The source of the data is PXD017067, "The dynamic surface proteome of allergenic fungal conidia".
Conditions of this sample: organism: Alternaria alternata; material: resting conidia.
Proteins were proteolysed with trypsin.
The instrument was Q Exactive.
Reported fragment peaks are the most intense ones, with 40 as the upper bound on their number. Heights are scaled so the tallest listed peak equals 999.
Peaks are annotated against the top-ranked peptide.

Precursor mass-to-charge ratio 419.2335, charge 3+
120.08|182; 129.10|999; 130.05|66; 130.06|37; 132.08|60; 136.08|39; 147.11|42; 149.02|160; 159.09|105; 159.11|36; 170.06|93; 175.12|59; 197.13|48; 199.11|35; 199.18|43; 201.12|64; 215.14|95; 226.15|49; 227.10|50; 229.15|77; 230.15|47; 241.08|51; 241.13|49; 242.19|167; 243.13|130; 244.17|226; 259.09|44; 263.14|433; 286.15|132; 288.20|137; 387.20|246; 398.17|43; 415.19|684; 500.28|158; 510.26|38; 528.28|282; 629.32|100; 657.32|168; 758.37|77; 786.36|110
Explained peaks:
244.17  y2
286.15  b2
415.19  b3
528.28  b4
657.32  b5
786.36  b6
226.15  y2-H2O
398.17  b3-NH3
510.26  b4-H2O
387.20  a3
500.28  a4
629.32  a5
758.37  a6
Call: REELEELIKP (confidence 0.99)
Molecular formula: C55H94N14O19; Theoretical neutral mass: 1254.6820 Da; Mass error: -2.6 ppm; Share of listed intensity explained: 41%; Bond coverage: 6 of 9; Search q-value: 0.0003; Termini: one end was not made by the enzyme